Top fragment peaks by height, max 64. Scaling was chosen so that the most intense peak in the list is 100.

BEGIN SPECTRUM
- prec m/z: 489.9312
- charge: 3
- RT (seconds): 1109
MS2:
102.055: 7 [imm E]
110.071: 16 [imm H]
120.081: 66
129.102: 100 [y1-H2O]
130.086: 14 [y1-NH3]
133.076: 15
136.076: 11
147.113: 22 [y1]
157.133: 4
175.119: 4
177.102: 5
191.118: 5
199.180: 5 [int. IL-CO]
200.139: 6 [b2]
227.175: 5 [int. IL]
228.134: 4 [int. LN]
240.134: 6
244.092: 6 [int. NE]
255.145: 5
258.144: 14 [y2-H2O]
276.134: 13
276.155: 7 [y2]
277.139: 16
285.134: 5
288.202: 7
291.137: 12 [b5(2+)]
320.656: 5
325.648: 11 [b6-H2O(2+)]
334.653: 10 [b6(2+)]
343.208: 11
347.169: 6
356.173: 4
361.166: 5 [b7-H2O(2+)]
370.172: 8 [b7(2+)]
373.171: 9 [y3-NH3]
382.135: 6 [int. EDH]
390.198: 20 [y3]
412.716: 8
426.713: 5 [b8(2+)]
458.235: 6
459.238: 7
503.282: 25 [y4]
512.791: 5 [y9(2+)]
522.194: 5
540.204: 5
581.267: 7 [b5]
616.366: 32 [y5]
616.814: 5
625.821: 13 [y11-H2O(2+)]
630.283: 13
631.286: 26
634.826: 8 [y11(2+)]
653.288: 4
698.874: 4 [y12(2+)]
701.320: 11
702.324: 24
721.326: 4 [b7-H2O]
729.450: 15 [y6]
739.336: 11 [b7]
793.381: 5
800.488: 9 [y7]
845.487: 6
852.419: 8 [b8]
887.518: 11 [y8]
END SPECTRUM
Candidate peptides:
  AKEDHSAILLNEK (99%)
Formula: C63H106N18O22; Error: -0.8 ppm; Matched intensity: 59%; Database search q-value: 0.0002; Source protein: Superoxide dismutase [Fe] (sodB, P9WGE7); Order not fixed by the main ion series: E3-D4

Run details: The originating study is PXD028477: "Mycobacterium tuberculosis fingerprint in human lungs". The study's record names Homo sapiens and Mycobacterium tuberculosis H37Rv. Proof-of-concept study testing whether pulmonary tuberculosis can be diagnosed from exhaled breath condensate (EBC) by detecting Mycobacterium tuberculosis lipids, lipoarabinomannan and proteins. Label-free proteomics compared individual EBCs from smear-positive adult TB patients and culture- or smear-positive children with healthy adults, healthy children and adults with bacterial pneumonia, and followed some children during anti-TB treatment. Sample details: material: exhaled breath condensate; extract: total protein, trypsin digest. Enzymatic digestion was performed using trypsin. The mass spectrometer was Q Exactive HF-X.